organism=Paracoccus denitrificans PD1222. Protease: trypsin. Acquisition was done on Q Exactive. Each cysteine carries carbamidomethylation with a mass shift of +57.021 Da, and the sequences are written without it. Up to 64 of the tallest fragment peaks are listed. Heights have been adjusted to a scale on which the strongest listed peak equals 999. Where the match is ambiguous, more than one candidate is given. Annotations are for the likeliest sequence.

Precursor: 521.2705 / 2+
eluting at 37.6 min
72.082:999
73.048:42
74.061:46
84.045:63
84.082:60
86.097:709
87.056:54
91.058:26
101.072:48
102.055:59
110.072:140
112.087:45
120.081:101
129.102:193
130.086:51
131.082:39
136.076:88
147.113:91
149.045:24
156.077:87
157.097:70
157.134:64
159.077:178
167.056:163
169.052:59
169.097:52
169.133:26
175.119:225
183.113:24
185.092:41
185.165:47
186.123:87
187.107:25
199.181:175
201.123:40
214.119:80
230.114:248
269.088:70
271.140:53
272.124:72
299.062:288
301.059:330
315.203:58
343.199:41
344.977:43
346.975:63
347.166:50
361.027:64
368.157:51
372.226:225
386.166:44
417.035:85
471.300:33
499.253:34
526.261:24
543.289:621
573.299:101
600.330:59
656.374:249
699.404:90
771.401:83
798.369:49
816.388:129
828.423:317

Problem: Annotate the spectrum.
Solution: {"immonium V": 72.082, "immonium L/I": 86.097, "a2": 87.056, "immonium R-17": 112.087, "GV-28 internal": 129.102, "GV internal": 157.097, "y1": 175.119, "a3": 186.123, "b3": 214.119, "b4": 271.140, "VGD internal": 272.124, "y3": 347.166, "b5-18": 368.157, "b5": 386.166, "b6": 499.253, "y5-17": 526.261, "y5": 543.289, "y6": 656.374, "y7": 771.401, "y8": 828.423}

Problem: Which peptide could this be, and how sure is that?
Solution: GGVGDLPVGDR
Confidence in the match: 0.99

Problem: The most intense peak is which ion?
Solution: The signal at m/z 72.082 is annotated immonium V: the immonium ion of valine.

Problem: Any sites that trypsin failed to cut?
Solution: No missed sites.

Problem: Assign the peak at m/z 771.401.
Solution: For m/z 771.401, the assignment is y7: the last 7 residues (DLPVGDR), charge 1+.